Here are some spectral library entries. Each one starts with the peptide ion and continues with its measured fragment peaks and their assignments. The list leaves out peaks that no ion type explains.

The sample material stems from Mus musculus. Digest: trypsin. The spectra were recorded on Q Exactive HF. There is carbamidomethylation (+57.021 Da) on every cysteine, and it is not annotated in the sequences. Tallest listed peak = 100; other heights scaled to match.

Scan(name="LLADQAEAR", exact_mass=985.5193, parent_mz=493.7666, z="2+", peak_list=[
    (102.055,19,"imm(E)"),
    (175.119,29,"y1"),
    (199.181,68,"a2"),
    (227.175,24,"b2"),
    (229.130,5,"y2-NH3"),
    (246.156,26,"y2"),
    (375.196,4,"y3"),
    (446.236,15,"y4"),
    (556.288,8,"y5-H2O"),
    (557.269,16,"y5-NH3"),
    (574.293,46,"y5"),
    (689.323,38,"y6"),
    (760.356,100,"y7"),
    (873.439,11,"y8")
])
Confidence in the match: confident